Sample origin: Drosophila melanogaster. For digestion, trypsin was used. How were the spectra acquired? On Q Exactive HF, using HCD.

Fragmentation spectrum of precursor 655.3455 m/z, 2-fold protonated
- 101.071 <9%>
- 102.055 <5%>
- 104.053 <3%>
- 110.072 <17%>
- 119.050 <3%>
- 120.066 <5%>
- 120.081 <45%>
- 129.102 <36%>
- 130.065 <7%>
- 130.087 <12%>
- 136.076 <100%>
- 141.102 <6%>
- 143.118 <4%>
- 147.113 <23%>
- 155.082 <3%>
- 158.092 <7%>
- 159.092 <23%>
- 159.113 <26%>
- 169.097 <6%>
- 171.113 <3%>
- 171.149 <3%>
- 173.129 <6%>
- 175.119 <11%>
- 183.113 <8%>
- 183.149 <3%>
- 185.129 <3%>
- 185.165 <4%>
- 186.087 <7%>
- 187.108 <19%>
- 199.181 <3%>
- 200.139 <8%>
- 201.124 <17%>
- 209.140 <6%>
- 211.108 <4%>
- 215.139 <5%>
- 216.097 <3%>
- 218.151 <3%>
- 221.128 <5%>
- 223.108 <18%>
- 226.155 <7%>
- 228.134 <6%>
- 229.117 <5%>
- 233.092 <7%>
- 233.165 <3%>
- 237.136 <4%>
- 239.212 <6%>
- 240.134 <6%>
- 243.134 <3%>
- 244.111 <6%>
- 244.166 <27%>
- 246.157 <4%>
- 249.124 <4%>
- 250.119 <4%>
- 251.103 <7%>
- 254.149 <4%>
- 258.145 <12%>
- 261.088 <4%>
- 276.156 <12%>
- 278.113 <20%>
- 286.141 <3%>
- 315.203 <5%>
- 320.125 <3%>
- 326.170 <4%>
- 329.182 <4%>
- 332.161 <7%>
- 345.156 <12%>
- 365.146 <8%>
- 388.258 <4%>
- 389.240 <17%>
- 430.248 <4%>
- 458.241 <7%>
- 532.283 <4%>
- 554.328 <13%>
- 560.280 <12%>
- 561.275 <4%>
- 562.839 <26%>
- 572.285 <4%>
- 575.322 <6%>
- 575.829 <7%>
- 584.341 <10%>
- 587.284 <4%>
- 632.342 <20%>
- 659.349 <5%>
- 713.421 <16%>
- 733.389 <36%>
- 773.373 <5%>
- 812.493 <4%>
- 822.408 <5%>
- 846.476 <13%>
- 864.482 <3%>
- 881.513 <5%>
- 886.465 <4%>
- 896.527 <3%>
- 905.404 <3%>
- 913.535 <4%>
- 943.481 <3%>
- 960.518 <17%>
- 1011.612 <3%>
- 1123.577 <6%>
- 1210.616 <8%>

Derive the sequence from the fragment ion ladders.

At charge 2+, a precursor m/z of 655.3455 gives a neutral mass of 1308.676 Da.

From a start of water plus a proton (19.018), the y ions read from the C-terminal end:
y1 147.113: +128.095 = K
y2 276.156: +129.043 = E
y3 389.240: +113.084 = L/I
y4 575.322: +186.082 = W
y5 632.342: +57.020 = G
y6 733.389: +101.047 = T
y7 846.476: +113.087 = L/I
y8 960.518: +114.042 = N
y9 1123.577: +163.059 = Y
y10 1210.616: +87.039 = S
Gap from the last y ion to MH+: 99.07 = V

It matches VSYNITGWLEK, which is 1308.671 Da by calculation. The ladders do not distinguish L from I.

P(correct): 99%
Ion assignments: 147.113 y1; 276.156 y2; 389.240 y3; 575.322 y4; 632.342 y5; 733.389 y6; 846.476 y7; 960.518 y8; 1123.577 y9; 1210.616 y10; 187.108 b2; 129.102 y1-H2O; 130.087 y1-NH3; 258.145 y2-H2O; 943.481 y8-NH3; 169.097 b2-H2O; 332.161 b3-H2O; 159.113 a2; 329.182 internal NIT; 345.156 internal TGW; 365.146 internal SYN; 458.241 internal ITGW; 102.055 E immonium; 136.076 Y immonium; 159.092 W immonium